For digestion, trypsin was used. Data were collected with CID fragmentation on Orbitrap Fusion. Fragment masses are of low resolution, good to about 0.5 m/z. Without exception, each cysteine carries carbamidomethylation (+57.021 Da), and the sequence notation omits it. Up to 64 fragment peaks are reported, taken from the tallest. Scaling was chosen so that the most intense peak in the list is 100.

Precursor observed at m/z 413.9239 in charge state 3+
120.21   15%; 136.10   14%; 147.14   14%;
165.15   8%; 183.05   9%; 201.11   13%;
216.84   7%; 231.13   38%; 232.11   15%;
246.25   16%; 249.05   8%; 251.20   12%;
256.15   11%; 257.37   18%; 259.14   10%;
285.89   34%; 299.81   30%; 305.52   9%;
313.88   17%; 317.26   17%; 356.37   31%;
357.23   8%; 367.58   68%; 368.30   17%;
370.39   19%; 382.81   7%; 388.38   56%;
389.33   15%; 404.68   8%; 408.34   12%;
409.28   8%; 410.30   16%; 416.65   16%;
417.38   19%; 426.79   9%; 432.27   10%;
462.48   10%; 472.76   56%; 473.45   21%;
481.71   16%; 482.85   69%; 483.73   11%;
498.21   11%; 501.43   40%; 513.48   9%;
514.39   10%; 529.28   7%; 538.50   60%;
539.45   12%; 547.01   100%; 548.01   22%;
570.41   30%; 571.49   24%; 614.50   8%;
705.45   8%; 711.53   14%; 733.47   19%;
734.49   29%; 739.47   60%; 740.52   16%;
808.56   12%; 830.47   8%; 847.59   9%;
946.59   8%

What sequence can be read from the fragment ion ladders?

Neutral mass 1238.750 Da (precursor m/z 413.9239, 3+).

y ladder, read from the C-terminal end, beginning with water plus a proton (19.018):
y1 147.14: +128.12 = K/Q
y2 246.25: +99.11 = V
y3 317.26: +71.01 = A
y4 388.38: +71.12 = A
y5 501.43: +113.05 = L/I
y6 614.50: +113.07 = L/I
y7 711.53: +97.03 = P
y8 808.56: +97.03 = P
MH+ minus the last y ion: 431.20 = residues left unassigned

Start at 1.007 (a proton) and follow the b series from the N-terminus:
b ion 432.27: +431.26 = residues left unassigned
b ion 529.28: +97.01 = P
b ion 739.47: +210.19 = a gap that could be L/I + P

Partial sequence: [431.26 Da]PPLLAAV(K/Q). I and L are not distinguished.

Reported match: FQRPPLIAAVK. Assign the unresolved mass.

FQR accounts for the 431.26 gap (calc. 431.228).
Its calculated mass is 1238.750 Da, and the precursor gives 1238.750.

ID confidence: 0.99
Peak identities: y1 (147.14), y2 (246.25), y3 (317.26), y4 (388.38), y5 (501.43), y5^2 (251.20), y6 (614.50), y7 (711.53), y7^2 (356.37), y8 (808.56), y8^2 (404.68), y9^2 (482.85), y10^2 (547.01), b3 (432.27), b3^2 (216.84), b4 (529.28), b5^2 (313.88), b6 (739.47), b7^2 (426.79), b8^2 (462.48), b9^2 (498.21), b2-NH3 (259.14), b6^2 or y4-H2O (370.39), prec-H2O^3 (408.34), immonium F (120.21), y4+i (389.33), b6+i (740.52)